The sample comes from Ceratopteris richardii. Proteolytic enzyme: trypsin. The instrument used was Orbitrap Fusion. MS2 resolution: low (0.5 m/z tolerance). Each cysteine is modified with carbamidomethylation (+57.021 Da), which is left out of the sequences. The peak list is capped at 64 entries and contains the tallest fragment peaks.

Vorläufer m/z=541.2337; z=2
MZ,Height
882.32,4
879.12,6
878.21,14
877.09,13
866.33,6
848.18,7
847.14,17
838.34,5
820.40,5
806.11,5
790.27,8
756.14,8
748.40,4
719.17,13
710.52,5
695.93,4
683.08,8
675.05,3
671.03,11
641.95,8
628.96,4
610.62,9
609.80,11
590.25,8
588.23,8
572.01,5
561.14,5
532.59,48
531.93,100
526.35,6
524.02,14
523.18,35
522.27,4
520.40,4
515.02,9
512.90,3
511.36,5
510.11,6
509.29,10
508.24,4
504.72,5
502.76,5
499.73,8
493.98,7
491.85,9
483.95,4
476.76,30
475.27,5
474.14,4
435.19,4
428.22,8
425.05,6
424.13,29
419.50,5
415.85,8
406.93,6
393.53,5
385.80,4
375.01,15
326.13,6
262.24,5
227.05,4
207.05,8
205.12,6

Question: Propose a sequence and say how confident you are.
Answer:
1. GM[Oxidation]SDSYVVAH: almost certain

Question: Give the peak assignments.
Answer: [(531.93, "precursor-H2O++"), (877.09, "y8"), (756.14, "b7"), (588.23, "y5"), (790.27, "y7"), (493.98, "b5"), (326.13, "y3"), (406.93, "b4"), (205.12, "b2"), (227.05, "y2")]

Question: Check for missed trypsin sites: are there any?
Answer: The peptide contains none.

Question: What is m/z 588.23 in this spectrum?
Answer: The signal at m/z 588.23 corresponds to y5, namely the last 5 residues (YVVAH), charge 1+.